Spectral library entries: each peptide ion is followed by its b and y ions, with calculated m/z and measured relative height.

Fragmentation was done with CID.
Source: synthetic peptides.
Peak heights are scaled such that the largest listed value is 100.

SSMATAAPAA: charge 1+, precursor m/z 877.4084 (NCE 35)
329.182;21.00 y4
400.219;16.00 y5
478.197;3.00 b5
549.234;56.98 b6
572.304;3.00 y7
620.271;7.00 b7
717.324;28.00 b8
788.361;100.00 b9
790.376;3.00 y9

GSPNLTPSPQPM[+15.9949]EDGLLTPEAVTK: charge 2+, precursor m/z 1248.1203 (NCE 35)
418.266;4.00 y4
469.241;2.00 b5
570.288;13.00 b6
644.361;48.00 y6
745.409;28.00 y7
754.373;4.00 b8
758.882;6.00 y14++
858.493;11.00 y8
871.438;18.99 y16++
914.953;4.00 y17++
963.480;100.00 y18++
971.577;2.00 y9
979.484;7.00 b10
1014.004;43.99 y19++
1028.599;33.01 y10
1070.546;8.00 y20++
1143.626;15.00 y11
1176.094;83.01 y22++
1219.610;2.00 y23++
1223.573;1.00 b12
1272.668;3.00 y12
1352.615;4.00 b13
1467.642;12.00 b14
1516.756;37.01 y14
1637.748;3.00 b16
1741.868;26.00 y16
1750.832;12.00 b17
1828.900;4.00 y17
1851.879;18.99 b18
1925.953;62.99 y18

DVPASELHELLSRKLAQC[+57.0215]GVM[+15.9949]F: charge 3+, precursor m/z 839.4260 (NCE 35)
713.371;15.79 y12++
902.964;10.53 y15++
959.505;5.27 y16++
1067.543;21.06 y18++
1069.517;10.53 y9
1103.061;15.79 y19++
1151.588;100.00 y20++

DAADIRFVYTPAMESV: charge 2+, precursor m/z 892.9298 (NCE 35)
334.161;1.00 y3
373.135;2.00 b4
465.201;3.00 y4
486.219;2.00 b5
625.314;1.00 b11++
633.291;93.99 y6
642.321;16.00 b6
650.324;1.00 y11++
660.833;7.00 b12++
706.866;3.00 y12++
726.353;8.00 b13++
734.339;50.00 y7
764.379;2.00 y13++
789.389;7.00 b7
790.874;17.00 b14++
799.898;4.00 y14++
834.390;64.01 b15++
835.416;12.00 y15++
996.471;2.00 y9
1051.521;56.98 b9
1143.539;9.00 y10
1152.568;100.00 b10
1299.640;5.00 y11
1320.658;7.00 b12
1412.724;1.00 y12
1451.699;6.00 b13

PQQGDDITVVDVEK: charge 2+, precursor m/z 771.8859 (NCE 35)
226.119;8.00 b2
276.155;4.00 y2
354.177;14.00 b3
375.224;11.00 y3
395.221;2.00 y7++
411.199;6.00 b4
451.763;1.00 y8++
490.251;25.00 y4
509.277;8.00 y9++
526.226;25.00 b5
566.790;3.00 y10++
589.319;29.00 y5
595.301;5.00 y11++
641.253;30.00 b6
659.330;10.00 y12++
688.388;18.01 y6
723.360;10.00 y13++
754.337;100.00 b7
789.435;30.00 y7
855.384;7.00 b8
902.519;33.01 y8
954.453;9.00 b9
1017.546;31.01 y9
1053.521;12.00 b10
1132.573;9.00 y10
1168.548;18.01 b11
1189.595;38.99 y11
1267.616;5.00 b12
1317.653;32.01 y12
1396.659;6.00 b13
1445.712;1.00 y13

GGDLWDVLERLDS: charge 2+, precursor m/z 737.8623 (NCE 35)
221.077;2.00 y2
230.077;2.00 b3
334.161;4.00 y3
343.161;6.00 b4
416.232;2.00 y7++
490.262;24.00 y4
529.241;18.01 b5
566.785;2.00 y9++
571.285;40.99 b10++
619.305;35.01 y5
623.327;5.00 y10++
627.828;41.99 b11++
644.267;11.00 b6
680.841;4.00 y11++
685.341;100.00 b12++
709.352;9.00 y12++
732.389;5.00 y6
743.336;8.00 b7
831.457;11.00 y7
856.420;35.01 b8
946.484;28.00 y8
985.463;25.00 b9
1132.563;14.00 y9
1141.564;27.00 b10
1254.648;27.00 b11

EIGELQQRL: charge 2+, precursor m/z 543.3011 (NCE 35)
243.134;15.38 b2
288.203;37.18 y2
300.155;29.49 b3
329.206;10.25 y5++
393.727;12.82 y6++
416.262;80.76 y3
422.238;33.33 y7++
429.198;14.10 b4
477.754;100.00 b8++
478.780;37.18 y8++
657.404;84.62 y5
670.341;6.41 b6
786.447;5.13 y6
798.399;2.56 b7
843.468;55.13 y7
954.500;3.85 b8

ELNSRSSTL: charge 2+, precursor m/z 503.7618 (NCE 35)
233.150;100.00 y2
243.134;26.66 b2
320.182;13.33 y3
357.177;6.67 b3
382.698;43.33 y7++
387.691;10.00 b7++
407.214;20.00 y4
438.215;96.68 b8++
439.241;13.33 y8++
444.209;3.33 b4
563.315;16.66 y5
600.310;16.66 b5
650.347;46.66 y6
687.342;13.33 b6
764.390;79.98 y7
774.374;46.66 b7
875.422;23.33 b8

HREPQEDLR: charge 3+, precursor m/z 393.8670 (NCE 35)
147.587;7.23 b2++
175.119;10.85 y1
202.119;1.20 y3++
212.109;10.85 b3++
260.635;9.64 b4++
266.640;2.41 y4++
288.203;65.04 y2
294.167;12.05 b2
324.664;30.13 b5++
330.669;8.44 y5++
379.196;47.00 y6++
389.186;6.02 b6++
403.230;10.85 y3
423.210;9.64 b3
443.717;4.82 y7++
446.699;100.00 b7++
503.241;7.23 b8++
520.263;19.27 b4
521.767;44.58 y8++
532.273;32.52 y4
648.321;2.41 b5
660.331;3.61 y5
757.384;6.02 y6